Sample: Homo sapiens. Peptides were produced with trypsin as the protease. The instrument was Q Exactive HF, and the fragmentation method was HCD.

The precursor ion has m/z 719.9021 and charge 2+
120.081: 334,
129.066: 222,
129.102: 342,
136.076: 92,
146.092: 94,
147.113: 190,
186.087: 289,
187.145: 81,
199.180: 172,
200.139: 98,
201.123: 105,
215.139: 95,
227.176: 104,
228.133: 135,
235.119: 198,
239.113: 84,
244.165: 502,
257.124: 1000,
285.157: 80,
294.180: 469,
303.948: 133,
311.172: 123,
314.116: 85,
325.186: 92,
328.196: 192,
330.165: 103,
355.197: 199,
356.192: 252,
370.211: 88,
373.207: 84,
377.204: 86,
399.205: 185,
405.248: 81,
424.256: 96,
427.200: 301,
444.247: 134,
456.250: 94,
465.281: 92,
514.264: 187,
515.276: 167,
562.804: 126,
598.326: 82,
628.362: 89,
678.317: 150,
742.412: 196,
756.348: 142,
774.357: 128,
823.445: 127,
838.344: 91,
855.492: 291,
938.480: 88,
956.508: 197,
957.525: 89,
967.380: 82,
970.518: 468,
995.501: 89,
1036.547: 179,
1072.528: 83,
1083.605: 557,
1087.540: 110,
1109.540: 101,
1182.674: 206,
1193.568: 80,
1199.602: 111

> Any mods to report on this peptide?
No, none.

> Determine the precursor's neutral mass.
Take the m/z, subtract 1.00728, multiply what remains by 2, and you get 1437.790 Da.

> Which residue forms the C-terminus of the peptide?
K (lysine).

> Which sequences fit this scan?
AGQVLDINLAAEPK
Reliability: 0.99

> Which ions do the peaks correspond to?
129.066  b_2+
129.102  y_1-H2O+
147.113  y_1+
186.087  internal GQ
200.139  internal QV-CO
228.133  internal QV
239.113  b_3-H2O+
244.165  y_2+
257.124  b_3+
285.157  internal GQV
328.196  a_4+
355.197  y_3-H2O+
356.192  b_4+
370.211  internal NLAA
373.207  y_3+
444.247  y_4+
515.276  y_5+
628.362  y_6+
742.412  y_7+
855.492  y_8+
970.518  y_9+
1083.605  y_10+
1182.674  y_11+

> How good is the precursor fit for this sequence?
Taking 719.8986 as the calculated m/z, the error equals +4.8 ppm.

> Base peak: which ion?
At m/z 257.124: b_3+, corresponding to the first 3 residues (AGQ), charge 1+.

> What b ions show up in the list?
b2, b3 and b4.

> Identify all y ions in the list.
y1, y2, y3, y4, y5, y6, y7, y8, y9, y10 and y11.